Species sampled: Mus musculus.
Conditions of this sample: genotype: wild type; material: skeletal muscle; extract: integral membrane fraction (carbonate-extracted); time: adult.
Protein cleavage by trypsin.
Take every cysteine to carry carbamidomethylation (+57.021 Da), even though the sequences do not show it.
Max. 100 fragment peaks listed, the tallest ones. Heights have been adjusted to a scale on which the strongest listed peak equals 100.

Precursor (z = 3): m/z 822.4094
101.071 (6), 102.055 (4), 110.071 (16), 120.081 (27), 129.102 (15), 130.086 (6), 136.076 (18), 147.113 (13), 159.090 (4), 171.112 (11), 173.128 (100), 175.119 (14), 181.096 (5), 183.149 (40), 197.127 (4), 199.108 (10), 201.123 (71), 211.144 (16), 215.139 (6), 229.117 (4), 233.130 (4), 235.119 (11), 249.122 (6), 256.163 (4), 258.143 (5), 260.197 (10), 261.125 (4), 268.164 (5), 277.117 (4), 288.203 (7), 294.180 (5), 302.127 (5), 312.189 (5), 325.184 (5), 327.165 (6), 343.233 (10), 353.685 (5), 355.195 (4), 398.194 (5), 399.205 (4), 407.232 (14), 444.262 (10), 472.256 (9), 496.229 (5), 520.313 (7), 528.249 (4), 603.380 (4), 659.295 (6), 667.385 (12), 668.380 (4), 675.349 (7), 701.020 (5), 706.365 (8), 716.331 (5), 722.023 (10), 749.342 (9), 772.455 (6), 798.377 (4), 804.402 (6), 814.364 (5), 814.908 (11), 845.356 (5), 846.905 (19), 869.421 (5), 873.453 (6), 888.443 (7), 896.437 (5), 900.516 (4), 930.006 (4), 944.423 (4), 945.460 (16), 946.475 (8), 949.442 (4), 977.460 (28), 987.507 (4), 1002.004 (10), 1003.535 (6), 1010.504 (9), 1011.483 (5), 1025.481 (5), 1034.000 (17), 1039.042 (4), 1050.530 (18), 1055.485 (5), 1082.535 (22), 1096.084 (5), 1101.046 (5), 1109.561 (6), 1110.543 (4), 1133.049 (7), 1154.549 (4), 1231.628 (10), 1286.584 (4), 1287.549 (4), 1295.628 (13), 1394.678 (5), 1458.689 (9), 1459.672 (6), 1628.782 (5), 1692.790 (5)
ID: SITPLGGFPHYGEVNNDFIM(+15.99)LK [0.99]
Matched intensity: 71%
Bond coverage: 15 of 21
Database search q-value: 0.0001
From protein: Large ribosomal subunit protein uL3-like (Rpl3l, E9PWZ3)
Taxon: Mus musculus
Fragment ions:
* 102.055 = Imm-E
* 110.071 = Imm-H
* 120.081 = Imm-F
* 129.102 = y1-H2O
* 130.086 = y1-NH3
* 136.076 = Imm-Y
* 147.113 = y1
* 171.112 = LG internal
* 173.128 = a2
* 181.096 = TP-H2O internal
* 183.149 = PL-CO internal
* 197.127 = IT-H2O internal
* 199.108 = TP internal
* 201.123 = b2
* 211.144 = PL internal
* 215.139 = IT internal
* 229.117 = EV internal
* 233.130 = IM(+15.99)-CO internal
* 235.119 = PH internal
* 260.197 = y2
* 261.125 = IM(+15.99) internal
* 268.164 = PLG internal
* 294.180 = ITP-H2O internal
* 312.189 = ITP internal
* 325.184 = PLGG internal
* 343.233 = y3-CH4SO
* 407.232 = y3
* 472.256 = PLGGF internal
* 520.313 = y4
* 667.385 = y5
* 722.023 = y19+++
* 798.377 = y13++
* 814.908 = y14-CH4SO++
* 846.905 = y14++
* 945.460 = y17-CH4SO++
* 977.460 = y17++
* 1002.004 = y18-CH4SO++
* 1010.504 = y8
* 1025.481 = y18-NH3++
* 1034.000 = y18++
* 1050.530 = y19-CH4SO++
* 1082.535 = y19++
* 1109.561 = y9
* 1133.049 = y20++
* 1231.628 = y11-CH4SO
* 1295.628 = y11
* 1458.689 = y12
* 1692.790 = y14